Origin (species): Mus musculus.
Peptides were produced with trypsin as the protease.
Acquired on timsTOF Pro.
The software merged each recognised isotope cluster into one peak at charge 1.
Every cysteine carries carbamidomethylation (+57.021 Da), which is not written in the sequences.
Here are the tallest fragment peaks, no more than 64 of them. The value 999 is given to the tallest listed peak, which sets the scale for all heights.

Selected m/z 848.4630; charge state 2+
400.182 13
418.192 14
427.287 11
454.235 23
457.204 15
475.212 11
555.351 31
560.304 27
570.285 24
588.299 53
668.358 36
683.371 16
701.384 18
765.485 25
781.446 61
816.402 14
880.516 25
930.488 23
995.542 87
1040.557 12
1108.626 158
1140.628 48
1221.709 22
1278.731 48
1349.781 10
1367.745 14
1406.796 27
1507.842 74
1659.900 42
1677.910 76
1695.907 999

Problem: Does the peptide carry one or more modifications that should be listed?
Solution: Yes. What should be reported: hydroxyisobutyrylation on K12.

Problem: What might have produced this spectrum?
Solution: TSTGAGIIDVIK[+86.0368]SGYK (confidence 0.90)

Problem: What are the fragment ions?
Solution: 400.182 b5-18; 418.192 b5; 454.235 y4; 457.204 b6-18; 475.212 b6; 560.304 a7; 570.285 b7-18; 588.299 b7; 668.358 y5; 683.371 b8-18; 701.384 b8; 781.446 y6; 816.402 b9; 880.516 y7; 995.542 y8; 1108.626 y9; 1221.709 y10; 1278.731 y11; 1349.781 y12; 1406.796 y13; 1507.842 y14; 1695.907 prec

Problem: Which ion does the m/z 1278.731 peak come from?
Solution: m/z 1278.731 is labelled y11, which refers to the last 11 residues (GIIDVIKSGYK), charge 1+.

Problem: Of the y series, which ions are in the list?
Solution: y4, y5, y6, y7, y8, y9, y10, y11, y12, y13 and y14.

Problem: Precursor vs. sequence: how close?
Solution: Compared with the calculated m/z (848.4618), the error amounts to +1.4 ppm.